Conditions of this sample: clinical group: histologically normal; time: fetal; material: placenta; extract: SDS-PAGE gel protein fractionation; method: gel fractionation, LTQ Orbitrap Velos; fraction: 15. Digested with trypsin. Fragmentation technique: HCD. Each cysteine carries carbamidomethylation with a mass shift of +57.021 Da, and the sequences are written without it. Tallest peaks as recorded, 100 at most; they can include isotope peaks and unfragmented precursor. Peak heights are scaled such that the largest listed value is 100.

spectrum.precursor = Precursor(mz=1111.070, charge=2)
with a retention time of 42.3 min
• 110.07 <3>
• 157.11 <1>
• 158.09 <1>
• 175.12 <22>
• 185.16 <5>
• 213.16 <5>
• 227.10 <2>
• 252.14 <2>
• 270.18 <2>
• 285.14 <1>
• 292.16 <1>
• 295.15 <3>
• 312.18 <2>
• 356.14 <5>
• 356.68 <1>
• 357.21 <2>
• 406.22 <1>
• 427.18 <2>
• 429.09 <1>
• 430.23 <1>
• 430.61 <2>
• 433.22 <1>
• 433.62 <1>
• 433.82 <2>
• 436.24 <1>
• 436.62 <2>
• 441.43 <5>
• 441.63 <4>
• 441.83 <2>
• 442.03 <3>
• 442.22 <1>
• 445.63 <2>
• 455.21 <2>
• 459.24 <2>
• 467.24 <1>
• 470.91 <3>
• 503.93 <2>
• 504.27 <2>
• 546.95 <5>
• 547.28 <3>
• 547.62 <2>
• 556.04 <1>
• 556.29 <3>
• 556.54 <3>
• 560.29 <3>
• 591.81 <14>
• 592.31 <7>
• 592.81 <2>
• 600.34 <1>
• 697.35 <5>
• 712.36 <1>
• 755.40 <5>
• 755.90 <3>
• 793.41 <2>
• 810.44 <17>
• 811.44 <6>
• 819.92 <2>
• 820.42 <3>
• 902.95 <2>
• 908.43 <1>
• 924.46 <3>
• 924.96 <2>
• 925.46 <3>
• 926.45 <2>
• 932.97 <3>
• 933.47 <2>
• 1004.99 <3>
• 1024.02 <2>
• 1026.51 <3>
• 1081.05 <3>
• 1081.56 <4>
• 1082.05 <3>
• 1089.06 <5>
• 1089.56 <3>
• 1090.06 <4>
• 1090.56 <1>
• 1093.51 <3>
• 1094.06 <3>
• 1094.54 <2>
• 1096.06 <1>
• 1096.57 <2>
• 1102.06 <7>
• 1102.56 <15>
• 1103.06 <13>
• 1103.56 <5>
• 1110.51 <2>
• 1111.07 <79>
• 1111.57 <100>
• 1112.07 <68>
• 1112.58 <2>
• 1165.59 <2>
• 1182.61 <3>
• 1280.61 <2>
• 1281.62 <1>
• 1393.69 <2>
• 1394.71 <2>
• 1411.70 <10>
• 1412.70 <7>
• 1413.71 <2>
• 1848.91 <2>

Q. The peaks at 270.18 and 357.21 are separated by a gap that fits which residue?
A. A gap of 87.03 fits serine (S), residue mass 87.03.

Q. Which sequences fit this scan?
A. VLGSPEEVLDRTDIHTFHR, 0.99

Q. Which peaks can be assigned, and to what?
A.
mz,ion
110.07,immonium H
157.11,y1-H2O
158.09,y1-NH3
175.12,y1
185.16,a2
213.16,b2
227.10,internal PE
270.18,b3
285.14,internal FH
295.15,y2-NH3
312.18,y2
356.14,internal PEE
357.21,b4
442.22,y3-NH3
455.21,internal PEEV
459.24,y3
560.29,y4
591.81,y9++
592.31,y9++ iso1
592.81,y9++ iso2
697.35,y5
712.36,b7
755.40,y12++
755.90,y12++ iso1
793.41,b8-H2O
810.44,y6
811.44,y6 iso1
819.92,y13++
820.42,y13++ iso1
908.43,y7-NH3
924.46,y15-NH3++
924.96,y15-NH3++ iso1
925.46,y15-NH3++ iso2
932.97,y15++
933.47,y15++ iso1
1004.99,y17++
1024.02,b18++
1026.51,y8
1102.06,prec-H2O++
1102.56,prec-NH3++
1103.06,prec-NH3++ iso1
1103.56,prec-NH3++ iso2
1111.07,prec++
1111.57,prec++ iso1
1112.07,prec++ iso2
1165.59,y9-NH3
1182.61,y9
1280.61,y10-NH3
1281.62,y10-NH3 iso1
1393.69,b13-H2O
1394.71,b13-H2O iso1
1411.70,b13
1412.70,b13 iso1
1413.71,b13 iso2

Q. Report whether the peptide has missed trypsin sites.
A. 1 in total, after R11.